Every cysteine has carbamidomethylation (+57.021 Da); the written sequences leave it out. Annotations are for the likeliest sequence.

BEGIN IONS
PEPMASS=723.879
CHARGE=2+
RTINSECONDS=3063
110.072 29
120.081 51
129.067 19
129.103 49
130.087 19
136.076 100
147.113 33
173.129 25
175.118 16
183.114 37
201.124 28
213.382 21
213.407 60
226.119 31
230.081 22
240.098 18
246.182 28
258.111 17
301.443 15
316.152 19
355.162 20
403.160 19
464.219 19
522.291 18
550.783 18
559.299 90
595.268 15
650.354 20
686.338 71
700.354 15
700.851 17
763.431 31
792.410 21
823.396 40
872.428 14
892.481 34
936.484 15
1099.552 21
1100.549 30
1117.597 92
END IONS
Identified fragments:
| m/z | ion |
|---|---|
| 147.113 | y1 +K |
| 246.182 | y2 +V |
| 522.291 | y4 +FE |
| 650.354 | y5 +Q |
| 763.431 | y6 +I |
| 892.481 | y7 +E |
| 1117.597 | y9 +PQ |
| 559.299 | y9++ |
| 201.124 | b2 +LS |
| 129.103 | y1-H2O |
| 130.087 | y1-NH3 |
| 550.783 | y9-NH3++ |
| 183.114 | b2-H2O |
| 173.129 | a2 |
| 226.119 | int(PQ) |
| 240.098 | int(QE-H2O) |
| 258.111 | int(QE) |
| 355.162 | int(EPQ) |
| 120.081 | F immonium |
Peptide matches: {"LSEPQEIQFEVK": 0.99}
PTMs: none; Theoretical neutral mass: 1445.7402 Da; Intensity explained: 52%; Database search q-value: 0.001; Protein: Uncharacterized protein isoform X1 (itih3b.2, A0A8M6Z906); Taxon: Danio rerio; Precursor neutral mass: 1445.743 Da; Order taken from the database: L1-S2, P4-Q5, F9-E10

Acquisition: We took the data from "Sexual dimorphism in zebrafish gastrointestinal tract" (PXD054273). This sample is of Danio rerio origin. Sample conditions: material: gastrointestinal tract. Digestion protease: trypsin. Fragmentation by HCD; spectra measured on Q Exactive HF.